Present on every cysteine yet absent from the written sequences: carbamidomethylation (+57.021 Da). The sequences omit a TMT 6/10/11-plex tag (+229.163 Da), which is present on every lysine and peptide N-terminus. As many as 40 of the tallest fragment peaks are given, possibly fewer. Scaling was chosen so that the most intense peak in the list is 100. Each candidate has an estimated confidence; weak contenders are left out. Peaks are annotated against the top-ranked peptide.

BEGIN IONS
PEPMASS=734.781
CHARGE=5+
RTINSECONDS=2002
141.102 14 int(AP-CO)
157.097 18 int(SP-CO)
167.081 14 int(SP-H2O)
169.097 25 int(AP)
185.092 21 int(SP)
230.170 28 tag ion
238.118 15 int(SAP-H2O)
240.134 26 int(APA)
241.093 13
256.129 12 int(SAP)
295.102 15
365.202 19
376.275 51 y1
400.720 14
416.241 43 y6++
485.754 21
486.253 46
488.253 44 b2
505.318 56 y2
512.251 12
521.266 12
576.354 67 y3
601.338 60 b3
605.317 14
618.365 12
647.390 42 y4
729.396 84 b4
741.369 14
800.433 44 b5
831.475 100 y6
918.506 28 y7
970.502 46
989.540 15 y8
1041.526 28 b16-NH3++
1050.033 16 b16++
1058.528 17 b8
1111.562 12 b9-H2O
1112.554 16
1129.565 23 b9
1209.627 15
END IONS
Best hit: EELQANGSAPAADKEEPAAAGSGAASPSAAEK (prob. 90%)
Modified residues: only the fixed ones | Molecular formula: C146[13C]12H256N39[15N]3O57 | Monoisotopic mass: 3668.8738 Da | Matched intensity: 77% | Bonds covered: 14 of 31 | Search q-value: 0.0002 | Species: Homo sapiens

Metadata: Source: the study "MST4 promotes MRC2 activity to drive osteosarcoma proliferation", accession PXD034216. The specimen is from Homo sapiens. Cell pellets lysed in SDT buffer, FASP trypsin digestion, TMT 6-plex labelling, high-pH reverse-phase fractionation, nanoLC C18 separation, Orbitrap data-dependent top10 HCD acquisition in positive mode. Experimental condition: strain: SaOS-2; material: osteosarcoma cells; tmt mix: MST4 overexpression and empty vector control, three replicates each. Protein digestion was performed with trypsin. Precursors were fragmented using HCD; instrument: Orbitrap Fusion.